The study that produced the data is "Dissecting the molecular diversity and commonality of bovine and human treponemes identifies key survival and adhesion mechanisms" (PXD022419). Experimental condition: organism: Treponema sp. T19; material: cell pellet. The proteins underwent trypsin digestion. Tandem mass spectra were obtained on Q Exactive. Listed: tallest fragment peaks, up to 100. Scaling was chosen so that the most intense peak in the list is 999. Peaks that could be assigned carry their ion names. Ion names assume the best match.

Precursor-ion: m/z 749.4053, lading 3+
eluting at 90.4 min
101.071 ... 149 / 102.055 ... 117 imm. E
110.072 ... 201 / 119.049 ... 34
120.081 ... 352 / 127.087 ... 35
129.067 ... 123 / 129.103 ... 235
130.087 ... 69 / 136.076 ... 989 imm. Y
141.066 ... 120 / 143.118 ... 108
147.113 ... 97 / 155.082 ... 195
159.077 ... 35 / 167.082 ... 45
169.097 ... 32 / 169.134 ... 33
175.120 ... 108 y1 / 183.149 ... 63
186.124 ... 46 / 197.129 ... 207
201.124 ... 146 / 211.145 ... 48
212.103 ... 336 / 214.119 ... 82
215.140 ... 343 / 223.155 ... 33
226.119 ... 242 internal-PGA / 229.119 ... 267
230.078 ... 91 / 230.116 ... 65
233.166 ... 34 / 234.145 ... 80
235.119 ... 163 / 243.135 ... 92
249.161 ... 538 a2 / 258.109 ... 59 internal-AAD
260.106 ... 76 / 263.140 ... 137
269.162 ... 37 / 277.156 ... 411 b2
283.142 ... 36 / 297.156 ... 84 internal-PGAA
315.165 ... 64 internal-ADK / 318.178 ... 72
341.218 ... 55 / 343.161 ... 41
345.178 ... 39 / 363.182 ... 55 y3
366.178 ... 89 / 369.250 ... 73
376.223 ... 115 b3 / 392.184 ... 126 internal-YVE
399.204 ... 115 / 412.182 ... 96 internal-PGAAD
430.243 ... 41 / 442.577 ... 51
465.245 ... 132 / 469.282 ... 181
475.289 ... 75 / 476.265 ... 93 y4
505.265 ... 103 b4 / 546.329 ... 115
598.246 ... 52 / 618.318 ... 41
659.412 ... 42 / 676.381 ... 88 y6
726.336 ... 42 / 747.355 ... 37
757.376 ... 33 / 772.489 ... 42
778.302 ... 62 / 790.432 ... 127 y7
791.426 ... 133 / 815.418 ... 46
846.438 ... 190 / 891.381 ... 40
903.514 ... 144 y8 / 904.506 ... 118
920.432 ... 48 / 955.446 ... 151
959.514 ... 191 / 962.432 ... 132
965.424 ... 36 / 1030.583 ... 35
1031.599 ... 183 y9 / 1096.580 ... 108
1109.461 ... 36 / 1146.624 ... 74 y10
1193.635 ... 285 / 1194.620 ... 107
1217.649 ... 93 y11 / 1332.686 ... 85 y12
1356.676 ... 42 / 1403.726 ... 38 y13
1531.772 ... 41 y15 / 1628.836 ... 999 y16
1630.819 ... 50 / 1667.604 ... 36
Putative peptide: IYVEIPGAADADKINSIIMGR (confidence 0.99)
PTMs: none | Formula: C99H164N26O31S | Monoisotopic mass: 2245.1777 Da | Explained intensity: 40% | Bonds covered: 16 of 20 | Protein: Protein translocase subunit SecD (secD, A0AA87NUB8) | Measured neutral mass: 2245.194 Da